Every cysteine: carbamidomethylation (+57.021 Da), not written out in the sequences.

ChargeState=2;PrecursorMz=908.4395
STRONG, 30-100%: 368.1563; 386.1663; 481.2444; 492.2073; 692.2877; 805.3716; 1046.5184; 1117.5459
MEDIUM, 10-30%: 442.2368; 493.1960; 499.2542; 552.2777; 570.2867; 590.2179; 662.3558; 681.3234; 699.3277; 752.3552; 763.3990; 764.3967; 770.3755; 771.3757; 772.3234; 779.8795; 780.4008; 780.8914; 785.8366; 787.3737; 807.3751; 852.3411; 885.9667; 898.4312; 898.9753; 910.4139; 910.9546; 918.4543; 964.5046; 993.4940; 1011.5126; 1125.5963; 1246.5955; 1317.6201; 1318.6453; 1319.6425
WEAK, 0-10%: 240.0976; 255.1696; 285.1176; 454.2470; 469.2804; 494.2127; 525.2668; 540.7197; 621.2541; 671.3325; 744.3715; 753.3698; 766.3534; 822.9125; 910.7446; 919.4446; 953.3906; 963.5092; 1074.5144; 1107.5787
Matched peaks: 492.2073 (y4) | 621.2541 (y5) | 692.2877 (y6) | 805.3716 (y7) | 918.4543 (y8) | 1046.5184 (y9) | 1117.5459 (y10) | 1246.5955 (y11) | 1317.6201 (y12) | 779.8795 (y14++) | 386.1663 (b3) | 499.2542 (b4) | 570.2867 (b5) | 699.3277 (b6) | 770.3755 (b7) | 898.4312 (b8) | 1011.5126 (b9) | 787.3737 (y7-H2O) | 771.3757 (y14-NH3++) | 240.0976 (b2-H2O) | 368.1563 (b3-H2O) | 481.2444 (b4-H2O) | 552.2777 (b5-H2O) | 681.3234 (b6-H2O) | 752.3552 (b7-H2O) | 993.4940 (b9-H2O) | 1107.5787 (b10-NH3)
ID: EQQLAEAQLIAEDSDR
Assignment confidence: high, 99%
Other possibilities: -
Precursor error: -0.1 ppm
Observed mass: 1814.864 Da

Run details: Material from Adineta vaga was analysed. Enzymatic digestion was performed using trypsin. Instrument of acquisition: timsTOF Pro.